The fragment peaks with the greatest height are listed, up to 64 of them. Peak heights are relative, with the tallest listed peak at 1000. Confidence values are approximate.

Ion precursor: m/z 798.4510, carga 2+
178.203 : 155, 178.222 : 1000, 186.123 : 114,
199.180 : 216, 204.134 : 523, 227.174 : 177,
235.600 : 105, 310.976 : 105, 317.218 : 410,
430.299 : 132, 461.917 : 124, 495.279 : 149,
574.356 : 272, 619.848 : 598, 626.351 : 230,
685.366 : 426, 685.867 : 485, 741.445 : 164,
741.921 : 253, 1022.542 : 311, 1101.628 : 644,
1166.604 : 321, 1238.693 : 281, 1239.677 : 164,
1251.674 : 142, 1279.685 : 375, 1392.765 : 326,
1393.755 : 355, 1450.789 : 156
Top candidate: LLMHGK[GG]EVGSIIGK (0.99)
PTMs: a diglycine remnant of ubiquitin on K6 | Share of listed intensity explained: 69% | Bonds covered: 8 of 13 | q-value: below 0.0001 | Precursor neutral mass: 1594.887 Da | Residues whose order the peaks leave open: G5-V8, G9-S10, G13-K14
Peaks accounted for: y10 (1101.628); y11^2 (619.848); y2 (204.134); y12^2 iso1 (685.867); y12^2 (685.366); y3 (317.218); b11 (1279.685); b12 (1392.765); b10 (1166.604); b8 (1022.542); y11 (1238.693); y6 (574.356); y13^2 (741.921); a2 (199.180); b2 (227.174); b4 (495.279); y4 (430.299); y2-H2O (186.123)

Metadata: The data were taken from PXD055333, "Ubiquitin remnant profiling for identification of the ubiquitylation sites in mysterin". The sample is from Homo sapiens. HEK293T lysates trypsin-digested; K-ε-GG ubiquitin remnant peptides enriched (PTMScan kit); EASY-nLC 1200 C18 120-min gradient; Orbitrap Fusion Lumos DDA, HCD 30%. Sample conditions: strain: HEK293T; material: cells; genotype: mysterin wild type overexpression; extract: K-ε-GG ubiquitin remnant peptide enrichment. Digestion: trypsin. Mass spectrometer: Orbitrap Fusion Lumos. Fragmentation method: HCD.